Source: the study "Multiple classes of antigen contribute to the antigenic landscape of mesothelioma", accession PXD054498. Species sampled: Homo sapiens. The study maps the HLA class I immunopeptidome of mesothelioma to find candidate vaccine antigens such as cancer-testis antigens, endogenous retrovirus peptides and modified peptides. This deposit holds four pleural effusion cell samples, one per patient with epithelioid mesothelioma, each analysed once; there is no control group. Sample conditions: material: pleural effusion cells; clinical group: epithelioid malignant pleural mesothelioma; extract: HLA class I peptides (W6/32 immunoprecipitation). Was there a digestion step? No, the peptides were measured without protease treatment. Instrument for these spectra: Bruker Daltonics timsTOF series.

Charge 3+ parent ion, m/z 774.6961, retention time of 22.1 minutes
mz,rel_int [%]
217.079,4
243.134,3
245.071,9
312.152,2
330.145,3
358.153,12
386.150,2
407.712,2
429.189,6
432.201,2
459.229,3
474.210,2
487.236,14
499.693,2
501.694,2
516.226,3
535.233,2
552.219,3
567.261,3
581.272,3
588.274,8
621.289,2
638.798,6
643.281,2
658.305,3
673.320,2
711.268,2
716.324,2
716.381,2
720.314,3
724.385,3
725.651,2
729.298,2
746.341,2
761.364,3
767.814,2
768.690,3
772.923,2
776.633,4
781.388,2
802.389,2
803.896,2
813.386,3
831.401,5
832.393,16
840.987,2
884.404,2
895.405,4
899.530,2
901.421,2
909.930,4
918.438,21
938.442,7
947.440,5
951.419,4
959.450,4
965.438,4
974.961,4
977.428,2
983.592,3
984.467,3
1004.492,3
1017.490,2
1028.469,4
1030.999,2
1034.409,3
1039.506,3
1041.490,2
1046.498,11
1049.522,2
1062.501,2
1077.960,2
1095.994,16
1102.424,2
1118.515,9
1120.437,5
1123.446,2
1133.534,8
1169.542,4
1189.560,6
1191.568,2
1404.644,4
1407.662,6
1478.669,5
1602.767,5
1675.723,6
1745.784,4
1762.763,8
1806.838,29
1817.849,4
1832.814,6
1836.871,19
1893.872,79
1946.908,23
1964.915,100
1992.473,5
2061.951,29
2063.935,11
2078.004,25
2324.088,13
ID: DEIASGFRQGGASQSDKTPEEL
ID confidence: secure
Other possibilities: nothing close
Mods: none
Formula: C96H152N28O39
Calculated mass: 2321.0771 Da
Mass error: -4.6 ppm
Source protein: Solute carrier family 2, facilitated glucose transporter member 1 (SLC2A1, P11166)
Position in protein: 461-482
Protein's organism: Homo sapiens
Order not shown by the fragments: D1-E2, G6-F7, R8-Q9, P19-E20
Marked peaks: 487.24 y4+, 588.27 y5+, 716.38 y6+, 831.40 y7+, 918.44 y8+, 1046.50 y9+, 1133.53 y10+, 567.26 y10++, 1602.77 y15+, 1806.84 y17+, 1893.87 y18+, 947.44 y18++, 1964.92 y19+, 2078.00 y20+, 1039.51 y20++, 245.07 b2+, 358.15 b3+, 429.19 b4+, 516.23 b5+, 720.31 b7+, 1004.49 b9+, 1118.52 b11+, 1189.56 b12+, 638.80 b13++, 1404.64 b14+, 746.34 b15++, 2061.95 b20+, 1095.99 b21++, 243.13 y2-H2O+, 813.39 y7-H2O+, 901.42 y8-NH3+, 1028.47 y9-H2O+, 895.41 y17-NH3++, 938.44 y18-H2O++, 1946.91 y19-H2O+, 1031.00 y20-NH3++, 1817.85 b18-H2O+, 909.93 b18-NH3++, 217.08 a2+, 768.69 parent-H2O+++, 432.20 int. SDKT